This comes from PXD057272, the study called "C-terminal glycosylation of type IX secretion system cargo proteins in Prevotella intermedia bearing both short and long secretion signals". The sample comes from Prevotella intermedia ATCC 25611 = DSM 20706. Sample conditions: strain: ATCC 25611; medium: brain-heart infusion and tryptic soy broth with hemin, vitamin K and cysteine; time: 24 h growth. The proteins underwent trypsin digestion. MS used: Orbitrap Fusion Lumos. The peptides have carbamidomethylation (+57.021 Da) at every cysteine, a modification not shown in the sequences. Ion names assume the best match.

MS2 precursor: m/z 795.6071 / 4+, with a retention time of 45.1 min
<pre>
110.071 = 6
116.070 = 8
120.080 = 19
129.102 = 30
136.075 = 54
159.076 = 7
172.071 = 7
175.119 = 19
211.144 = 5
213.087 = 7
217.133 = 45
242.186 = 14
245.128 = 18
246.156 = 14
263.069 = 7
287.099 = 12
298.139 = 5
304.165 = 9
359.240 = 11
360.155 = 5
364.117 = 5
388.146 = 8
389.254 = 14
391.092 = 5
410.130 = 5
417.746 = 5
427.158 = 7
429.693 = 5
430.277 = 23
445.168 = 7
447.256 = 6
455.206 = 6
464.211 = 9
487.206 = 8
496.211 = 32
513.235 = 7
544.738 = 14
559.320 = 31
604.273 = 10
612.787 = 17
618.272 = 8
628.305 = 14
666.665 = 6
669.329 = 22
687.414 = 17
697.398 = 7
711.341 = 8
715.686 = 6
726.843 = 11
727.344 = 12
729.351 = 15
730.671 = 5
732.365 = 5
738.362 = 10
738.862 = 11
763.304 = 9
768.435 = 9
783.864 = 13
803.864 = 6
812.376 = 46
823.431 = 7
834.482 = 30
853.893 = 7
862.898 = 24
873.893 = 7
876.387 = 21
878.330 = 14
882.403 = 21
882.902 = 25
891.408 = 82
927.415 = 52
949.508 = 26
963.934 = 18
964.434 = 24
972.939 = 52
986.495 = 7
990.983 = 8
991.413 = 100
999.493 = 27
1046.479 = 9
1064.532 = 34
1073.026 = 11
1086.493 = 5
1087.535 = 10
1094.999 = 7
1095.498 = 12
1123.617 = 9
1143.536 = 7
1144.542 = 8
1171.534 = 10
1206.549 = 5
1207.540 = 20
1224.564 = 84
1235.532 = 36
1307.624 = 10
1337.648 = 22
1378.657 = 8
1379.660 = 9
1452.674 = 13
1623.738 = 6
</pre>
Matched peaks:
175.119,y1 +R
246.156,y2 +A
359.240,y3 +L
430.277,y4 +A
559.320,y5 +E
687.414,y6 +K
834.482,y7 +F
417.746,y7++
949.508,y8 +D
1064.532,y9 +D
1224.564,y10 +C
612.787,y10++
1337.648,y11 +I
669.329,y11++
1452.674,y12 +D
726.843,y12++
783.864,y13++ +N
1623.738,y14 +G
812.376,y14++
862.898,y15++ +T
891.408,y16++ +G
972.939,y17++ +Y
1046.479,y18++ +F
1094.999,y19++ +P
628.305,b5
729.351,b6 +T
876.387,b7 +M(ox)
991.413,b8 +D
496.211,b8++
544.738,b9++ +P
1235.532,b10 +F
618.272,b10++
1206.549,y10-H2O
1207.540,y10-NH3
604.273,y10-NH3++
803.864,y14-NH3++
853.893,y15-H2O++
882.403,y16-H2O++
882.902,y16-NH3++
963.934,y17-H2O++
964.434,y17-NH3++
1086.493,y19-NH3++
711.341,b6-H2O
429.693,b7-H2O++
927.415,b8-CH4SO
487.206,b8-H2O++
1171.534,b10-CH4SO
159.076,int GT
172.071,int GN
213.087,int DP
217.133,int PF-CO
245.128,int PF
263.069,int M(ox)D
287.099,int GND
360.155,int DPF
364.117,int TM(ox)D
388.146,int TGND
391.092,int CDD
120.080,immonium F
136.075,immonium Y
727.344,y12++ M+1
1095.498,y19++ M+1
Putative peptide: IDRNETM(ox)DPFYGTGNDICDDFKEALAR
Chance of being right: 0.99
Close rivals: none found
Mods: oxidation on M7; Calculated monoisotopic mass: 3178.3972 Da; Precursor mass error: +0.7 ppm; Matched intensity: 79%; Bond coverage: 22 of 26; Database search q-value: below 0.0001; Measured neutral mass: 3178.399 Da; Order not fixed by the main ion series: I1-E5